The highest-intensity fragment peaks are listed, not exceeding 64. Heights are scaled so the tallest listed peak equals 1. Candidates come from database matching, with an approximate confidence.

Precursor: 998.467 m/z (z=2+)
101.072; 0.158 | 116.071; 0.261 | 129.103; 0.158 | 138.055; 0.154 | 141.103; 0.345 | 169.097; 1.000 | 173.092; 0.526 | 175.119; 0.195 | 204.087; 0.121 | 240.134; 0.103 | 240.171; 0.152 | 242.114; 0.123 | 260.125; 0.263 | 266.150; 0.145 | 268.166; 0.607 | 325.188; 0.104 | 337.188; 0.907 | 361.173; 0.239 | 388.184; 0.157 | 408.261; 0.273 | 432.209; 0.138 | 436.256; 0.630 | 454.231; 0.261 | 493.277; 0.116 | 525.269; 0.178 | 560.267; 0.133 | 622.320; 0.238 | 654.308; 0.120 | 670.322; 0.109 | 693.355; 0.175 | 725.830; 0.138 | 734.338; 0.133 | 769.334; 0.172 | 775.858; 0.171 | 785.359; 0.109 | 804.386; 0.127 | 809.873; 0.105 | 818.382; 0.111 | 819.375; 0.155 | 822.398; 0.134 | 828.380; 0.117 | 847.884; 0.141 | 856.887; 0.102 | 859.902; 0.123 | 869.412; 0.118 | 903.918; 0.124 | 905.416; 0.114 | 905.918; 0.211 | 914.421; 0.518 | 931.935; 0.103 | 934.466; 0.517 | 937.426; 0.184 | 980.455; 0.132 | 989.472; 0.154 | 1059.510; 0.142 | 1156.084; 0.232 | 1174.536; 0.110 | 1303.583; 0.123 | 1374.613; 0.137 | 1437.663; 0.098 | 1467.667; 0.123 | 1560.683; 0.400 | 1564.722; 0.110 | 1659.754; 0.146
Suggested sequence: PAPAVGEAEDKENQQATSGP
Match confidence: 0.99
PTMs: none; Chemical formula: C82H130N24O34; Bond coverage: 15 of 19; From protein: Y-box-binding protein 3 (YBX3, P16989); Location: 301-320; Protein's organism: Homo sapiens; Measured neutral mass: 1994.919 Da
Annotated peaks:
101.072; 0.158 = Imm-Q | 116.071; 0.261 = y_1 | 129.103; 0.158 = n/a | 138.055; 0.154 = n/a | 141.103; 0.345 = a_2 | 169.097; 1.000 = b_2 | 173.092; 0.526 = y_2 | 175.119; 0.195 = n/a | 204.087; 0.121 = n/a | 240.134; 0.103 = internal-APA | 240.171; 0.152 = n/a | 242.114; 0.123 = y_3-H2O | 260.125; 0.263 = y_3 | 266.150; 0.145 = b_3 | 268.166; 0.607 = internal-PAV | 325.188; 0.104 = internal-PAVG | 337.188; 0.907 = b_4 | 361.173; 0.239 = y_4 | 388.184; 0.157 = internal-QATS | 408.261; 0.273 = a_5 | 432.209; 0.138 = y_5 | 436.256; 0.630 = b_5 | 454.231; 0.261 = internal-PAVGE | 493.277; 0.116 = b_6 | 525.269; 0.178 = internal-PAVGEA | 560.267; 0.133 = y_6 | 622.320; 0.238 = b_7 | 654.308; 0.120 = n/a | 670.322; 0.109 = y_7-H2O | 693.355; 0.175 = b_8 | 725.830; 0.138 = n/a | 734.338; 0.133 = n/a | 769.334; 0.172 = n/a | 775.858; 0.171 = n/a | 785.359; 0.109 = n/a | 804.386; 0.127 = b_9-H2O | 809.873; 0.105 = b_16-NH3(2+) | 818.382; 0.111 = b_16(2+) | 819.375; 0.155 = n/a | 822.398; 0.134 = b_9 | 828.380; 0.117 = n/a | 847.884; 0.141 = n/a | 856.887; 0.102 = y_17-H2O(2+) | 859.902; 0.123 = b_17-H2O(2+) | 869.412; 0.118 = n/a | 903.918; 0.124 = b_18-NH3(2+) | 905.416; 0.114 = y_18-H2O(2+) | 905.918; 0.211 = y_18-NH3(2+) | 914.421; 0.518 = y_18(2+) | 931.935; 0.103 = b_19-H2O(2+) | 934.466; 0.517 = n/a | 937.426; 0.184 = b_10 | 980.455; 0.132 = n/a | 989.472; 0.154 = parent-H2O(2+) | 1059.510; 0.142 = y_10 | 1156.084; 0.232 = n/a | 1174.536; 0.110 = y_11 | 1303.583; 0.123 = y_12 | 1374.613; 0.137 = y_13 | 1437.663; 0.098 = n/a | 1467.667; 0.123 = n/a | 1560.683; 0.400 = y_15 | 1564.722; 0.110 = b_15 | 1659.754; 0.146 = y_16

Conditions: Origin (species): Homo sapiens. The sample: material: bladder tissue; method: LC-MS/MS, Q Exactive HF. Fragmented by HCD.